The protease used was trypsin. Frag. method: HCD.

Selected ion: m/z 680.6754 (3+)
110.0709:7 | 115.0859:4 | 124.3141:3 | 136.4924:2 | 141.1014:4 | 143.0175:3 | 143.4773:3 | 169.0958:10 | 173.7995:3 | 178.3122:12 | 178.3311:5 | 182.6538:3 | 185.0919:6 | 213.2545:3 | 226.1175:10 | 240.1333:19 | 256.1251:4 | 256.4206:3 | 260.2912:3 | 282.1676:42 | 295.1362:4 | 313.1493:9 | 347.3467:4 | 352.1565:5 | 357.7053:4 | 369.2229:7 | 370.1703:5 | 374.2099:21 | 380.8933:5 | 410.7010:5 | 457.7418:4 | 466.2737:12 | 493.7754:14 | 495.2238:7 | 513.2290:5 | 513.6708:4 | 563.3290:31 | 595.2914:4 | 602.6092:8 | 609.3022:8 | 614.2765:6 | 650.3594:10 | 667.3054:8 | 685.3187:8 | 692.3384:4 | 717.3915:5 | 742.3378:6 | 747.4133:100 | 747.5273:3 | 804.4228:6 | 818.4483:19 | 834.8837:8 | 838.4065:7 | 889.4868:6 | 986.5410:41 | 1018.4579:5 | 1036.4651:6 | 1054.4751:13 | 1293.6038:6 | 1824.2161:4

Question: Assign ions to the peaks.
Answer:
141.10	int PA-28
169.10	int PA
185.09	int SP
226.12	int PQ
240.13	int PAA
282.17	y5^2
313.15	int SPQ
369.22	y3
370.17	int GPSQ
374.21	y7^2
466.27	y4
493.78	y10^2
495.22	b5-18
513.23	b5
563.33	y5
614.28	b6
650.36	y6
667.31	b7-18
685.32	b7
742.34	b8
747.41	y7
818.45	y8
889.49	y9
986.54	y10
1036.47	b11-18
1054.48	b11
1293.60	b14

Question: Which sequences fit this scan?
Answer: ESPQATAGPSQPAAPSPPPPR (99%)

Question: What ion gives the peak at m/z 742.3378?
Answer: That's b8 at m/z 742.3378, in other words the first 8 residues (ESPQATAG), charge 1+.

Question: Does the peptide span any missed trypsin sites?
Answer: None present.

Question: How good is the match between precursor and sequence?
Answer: Calculated m/z: 680.6763; error: -1.4 ppm.